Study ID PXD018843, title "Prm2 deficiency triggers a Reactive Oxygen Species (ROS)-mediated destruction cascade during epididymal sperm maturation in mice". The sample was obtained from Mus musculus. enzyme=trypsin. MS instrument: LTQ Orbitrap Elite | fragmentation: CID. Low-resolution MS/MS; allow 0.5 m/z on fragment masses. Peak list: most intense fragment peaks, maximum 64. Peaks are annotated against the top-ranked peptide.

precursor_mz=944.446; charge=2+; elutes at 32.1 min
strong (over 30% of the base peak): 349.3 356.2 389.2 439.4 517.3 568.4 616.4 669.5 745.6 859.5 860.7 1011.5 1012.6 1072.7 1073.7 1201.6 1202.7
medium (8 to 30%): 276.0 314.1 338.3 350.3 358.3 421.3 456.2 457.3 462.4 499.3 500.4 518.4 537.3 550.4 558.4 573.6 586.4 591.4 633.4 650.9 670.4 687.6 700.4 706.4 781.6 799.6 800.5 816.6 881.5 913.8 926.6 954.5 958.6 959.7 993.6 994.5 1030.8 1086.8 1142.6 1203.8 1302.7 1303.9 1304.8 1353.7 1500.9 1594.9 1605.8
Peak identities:
m/z 276.0: y2
m/z 389.2: y3
m/z 439.4: b4-H2O
m/z 457.3: b4
m/z 499.3: y4-H2O
m/z 500.4: y4-NH3
m/z 517.3: y4
m/z 518.4: y4 isotope
m/z 558.4: a5
m/z 568.4: b5-H2O
m/z 586.4: b5
m/z 616.4: y5
m/z 669.5: b6-H2O
m/z 670.4: b6-H2O isotope
m/z 745.6: y6
m/z 816.6: b7
m/z 859.5: y7
m/z 958.6: y8
m/z 959.7: y8 isotope
m/z 1011.5: b9-H2O
m/z 1012.6: b9-H2O isotope
m/z 1072.7: y9
m/z 1201.6: y10
m/z 1202.7: y10 isotope
m/z 1302.7: y11
m/z 1353.7: b12-H2O
Candidate sequences:
  ETPEETENVNEVQLEK - very high
Formula: C78H126N20O34; Calculated mass: 1886.8745 Da; Bonds covered: 11 of 15; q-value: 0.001; Organism: Mus musculus; Neutral mass: 1886.877 Da